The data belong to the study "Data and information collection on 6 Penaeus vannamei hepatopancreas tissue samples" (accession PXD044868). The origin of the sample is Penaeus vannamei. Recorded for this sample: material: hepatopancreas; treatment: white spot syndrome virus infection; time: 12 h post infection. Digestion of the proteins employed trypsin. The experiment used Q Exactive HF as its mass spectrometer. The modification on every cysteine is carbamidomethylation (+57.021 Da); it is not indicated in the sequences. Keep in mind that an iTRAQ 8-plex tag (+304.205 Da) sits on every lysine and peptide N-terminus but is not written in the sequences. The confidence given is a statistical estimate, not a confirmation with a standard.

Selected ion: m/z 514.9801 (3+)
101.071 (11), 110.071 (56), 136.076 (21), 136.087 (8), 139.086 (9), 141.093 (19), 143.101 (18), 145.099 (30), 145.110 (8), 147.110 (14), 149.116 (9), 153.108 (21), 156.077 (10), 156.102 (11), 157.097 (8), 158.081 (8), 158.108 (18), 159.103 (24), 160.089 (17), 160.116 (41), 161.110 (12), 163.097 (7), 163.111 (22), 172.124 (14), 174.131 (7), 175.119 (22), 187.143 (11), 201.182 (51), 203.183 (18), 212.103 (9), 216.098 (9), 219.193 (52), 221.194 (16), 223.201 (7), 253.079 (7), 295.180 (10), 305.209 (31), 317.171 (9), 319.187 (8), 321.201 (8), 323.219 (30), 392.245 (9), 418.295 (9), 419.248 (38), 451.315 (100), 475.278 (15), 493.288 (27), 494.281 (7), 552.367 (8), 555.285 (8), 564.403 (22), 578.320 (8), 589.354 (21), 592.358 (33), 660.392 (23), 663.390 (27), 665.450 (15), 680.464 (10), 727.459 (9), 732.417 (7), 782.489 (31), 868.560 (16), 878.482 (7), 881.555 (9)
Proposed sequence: STVASQTIK, 99%
Molecular formula: C53[13C]14H119N17[15N]2O21
Calculated mass: 1541.9238 Da
Share of listed intensity explained: 26%
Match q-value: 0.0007
Protein: Basement membrane-specific heparan sulfate proteoglycan core protein (C7M84_024880, A0A3R7MHL2)
Residues: 432-440
Order not fixed by the main ion series: S5-Q6
Matched peaks: y1 (451.315); y2 (564.403); y3 (665.450); b1 (392.245); b2 (493.288); b3 (592.358); b4 (663.390); b6 (878.482); b2-H2O (475.278); b5-H2O (732.417); Q immonium (101.071); cleaved tag (305.209)